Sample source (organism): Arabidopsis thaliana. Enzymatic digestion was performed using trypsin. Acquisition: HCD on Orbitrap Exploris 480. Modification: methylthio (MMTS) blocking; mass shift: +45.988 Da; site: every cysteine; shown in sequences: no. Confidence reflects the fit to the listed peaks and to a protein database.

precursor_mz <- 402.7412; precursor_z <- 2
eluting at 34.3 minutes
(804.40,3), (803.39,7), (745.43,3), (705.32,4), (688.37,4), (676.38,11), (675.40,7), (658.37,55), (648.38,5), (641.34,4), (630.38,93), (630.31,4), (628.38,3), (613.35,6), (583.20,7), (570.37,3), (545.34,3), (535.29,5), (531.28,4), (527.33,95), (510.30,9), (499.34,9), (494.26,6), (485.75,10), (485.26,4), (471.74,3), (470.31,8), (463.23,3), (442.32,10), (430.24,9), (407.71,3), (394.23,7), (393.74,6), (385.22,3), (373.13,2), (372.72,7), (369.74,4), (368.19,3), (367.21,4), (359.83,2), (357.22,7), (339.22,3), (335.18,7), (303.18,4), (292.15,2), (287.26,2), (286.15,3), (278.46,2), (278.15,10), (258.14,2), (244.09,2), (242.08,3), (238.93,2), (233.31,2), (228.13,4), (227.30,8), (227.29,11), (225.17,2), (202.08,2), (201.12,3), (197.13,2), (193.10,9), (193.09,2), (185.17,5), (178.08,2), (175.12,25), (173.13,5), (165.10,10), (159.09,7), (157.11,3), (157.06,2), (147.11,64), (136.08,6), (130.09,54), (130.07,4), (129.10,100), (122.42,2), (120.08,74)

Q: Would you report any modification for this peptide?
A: No, none to report.

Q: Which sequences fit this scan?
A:
1. RISLGMK - 99%

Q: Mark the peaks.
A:
y1-H2O: 129.10
y1-NH3: 130.09
y1: 147.11
SLG internal: 258.14
y2: 278.15
y3: 335.18
b3-H2O: 339.22
b3: 357.22
prec-H2O++: 393.74
prec-NH3++: 394.23
a4: 442.32
b4: 470.31
a5: 499.34
b5-NH3: 510.30
b5: 527.33
y5: 535.29
a6: 630.38
b6-NH3: 641.34
y6: 648.38
b6: 658.37

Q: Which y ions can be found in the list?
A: y1, y2, y3, y5 and y6.

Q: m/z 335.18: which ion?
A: Peak at m/z 335.18, assigned y3: the last 3 residues (GMK), charge 1+.